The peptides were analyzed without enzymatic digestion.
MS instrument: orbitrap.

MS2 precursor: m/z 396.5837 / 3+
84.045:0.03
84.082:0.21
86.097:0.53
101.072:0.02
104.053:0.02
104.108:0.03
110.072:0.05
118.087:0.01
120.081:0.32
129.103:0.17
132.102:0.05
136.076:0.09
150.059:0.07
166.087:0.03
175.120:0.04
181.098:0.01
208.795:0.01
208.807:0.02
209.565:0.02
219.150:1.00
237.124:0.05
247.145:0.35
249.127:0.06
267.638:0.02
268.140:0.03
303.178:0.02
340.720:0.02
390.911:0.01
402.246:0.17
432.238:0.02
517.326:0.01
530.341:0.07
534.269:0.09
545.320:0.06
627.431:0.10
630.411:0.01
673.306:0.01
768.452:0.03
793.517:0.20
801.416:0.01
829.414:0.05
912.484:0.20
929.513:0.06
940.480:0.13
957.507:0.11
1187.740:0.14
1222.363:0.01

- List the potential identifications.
    QRFLLKNLR, 0.99

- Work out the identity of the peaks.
  84.045 (imm(Q-NH3)); 84.082 (imm(K-NH3)); 86.097 (imm(L/I)); 101.072 (a1+); 120.081 (imm(F)); 175.120 (y1+); 268.140 (b2-NH3+); 390.911 (p-NH3+++); 402.246 (y3+); 432.238 (b3+); 517.326 (a4+); 530.341 (y4+); 545.320 (b4+); 1187.740 (p+)